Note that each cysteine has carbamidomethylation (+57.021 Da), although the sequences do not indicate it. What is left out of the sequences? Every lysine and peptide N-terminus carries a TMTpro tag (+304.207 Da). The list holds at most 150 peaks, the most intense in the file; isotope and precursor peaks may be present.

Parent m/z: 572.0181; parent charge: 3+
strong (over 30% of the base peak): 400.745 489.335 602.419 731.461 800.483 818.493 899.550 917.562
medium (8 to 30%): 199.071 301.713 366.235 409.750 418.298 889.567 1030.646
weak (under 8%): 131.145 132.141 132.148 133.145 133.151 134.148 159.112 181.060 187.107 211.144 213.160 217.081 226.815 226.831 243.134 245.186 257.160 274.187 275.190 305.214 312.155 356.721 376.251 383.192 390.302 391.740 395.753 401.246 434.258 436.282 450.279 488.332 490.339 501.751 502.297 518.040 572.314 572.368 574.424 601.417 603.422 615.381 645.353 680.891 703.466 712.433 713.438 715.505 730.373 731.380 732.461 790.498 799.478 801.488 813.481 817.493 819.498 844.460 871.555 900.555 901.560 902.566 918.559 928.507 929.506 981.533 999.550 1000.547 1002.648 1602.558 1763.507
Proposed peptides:
- ALLIADTPIIDVR [almost certain]
Modifications: only the fixed ones | Chemical formula: C72[13C]7H137N17[15N]2O22 | Calculated mass: 1713.0361 Da | Precursor error: -2.1 ppm | Intensity explained: 27% | Bonds covered: 10 of 12 | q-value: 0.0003 | Order not shown by the fragments: I10-D11, V12-R13
Interpreted peaks: tag reporter 131.145; tag reporter 132.141; tag reporter 132.148; tag reporter 133.145; tag reporter 133.151; tag reporter 134.148; y2-NH3 257.160; y2 274.187; y2 isotope 275.190; cleaved tag 305.214; y6++ 356.721; b1 376.251; b2 489.335; b2 isotope 490.339; y4 502.297; a3 574.424; b3 602.419; b3 isotope 603.422; y5 615.381; y6 712.433; y6 isotope 713.438; b4 715.505; y7 813.481; y8 928.507; y8 isotope 929.506; y9-H2O 981.533; y9 999.550; y9 isotope 1000.547

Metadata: The digest was prepared with trypsin. These spectra were measured on Orbitrap Fusion Lumos.